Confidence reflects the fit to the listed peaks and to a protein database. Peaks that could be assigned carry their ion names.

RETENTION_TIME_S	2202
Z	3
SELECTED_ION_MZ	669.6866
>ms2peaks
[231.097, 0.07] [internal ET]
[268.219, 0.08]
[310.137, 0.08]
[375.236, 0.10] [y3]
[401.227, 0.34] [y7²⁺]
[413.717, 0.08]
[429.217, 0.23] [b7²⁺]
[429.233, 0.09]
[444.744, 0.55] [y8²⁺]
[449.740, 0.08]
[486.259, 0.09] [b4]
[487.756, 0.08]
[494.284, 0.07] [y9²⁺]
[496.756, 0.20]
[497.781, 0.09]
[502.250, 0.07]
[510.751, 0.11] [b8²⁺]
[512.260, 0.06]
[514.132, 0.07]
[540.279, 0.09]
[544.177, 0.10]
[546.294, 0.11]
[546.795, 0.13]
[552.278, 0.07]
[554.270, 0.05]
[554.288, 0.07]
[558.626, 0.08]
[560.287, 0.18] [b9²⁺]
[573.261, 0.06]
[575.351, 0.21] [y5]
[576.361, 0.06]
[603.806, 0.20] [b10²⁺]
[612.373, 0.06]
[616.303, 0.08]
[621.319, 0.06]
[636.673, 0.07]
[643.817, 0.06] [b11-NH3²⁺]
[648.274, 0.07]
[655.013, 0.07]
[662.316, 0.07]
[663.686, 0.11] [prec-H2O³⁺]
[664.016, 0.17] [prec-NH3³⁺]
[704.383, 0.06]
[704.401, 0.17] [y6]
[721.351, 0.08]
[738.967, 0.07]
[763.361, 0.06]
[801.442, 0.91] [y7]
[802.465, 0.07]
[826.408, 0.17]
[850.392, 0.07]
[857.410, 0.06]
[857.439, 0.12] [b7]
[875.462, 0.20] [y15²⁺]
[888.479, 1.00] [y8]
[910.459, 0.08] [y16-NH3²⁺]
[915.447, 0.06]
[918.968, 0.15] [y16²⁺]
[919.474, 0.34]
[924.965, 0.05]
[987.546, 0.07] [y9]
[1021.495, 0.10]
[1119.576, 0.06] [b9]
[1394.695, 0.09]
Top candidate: [Carbamidomethyl]-LSVEKDQYVSPETVTVR, probability 70%
Measured neutral mass: 2006.038 Da

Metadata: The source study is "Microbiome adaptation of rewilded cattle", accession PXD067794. The analysed material came from Bos taurus. Proteolysis: trypsin. Spectrometer: timsTOF Pro.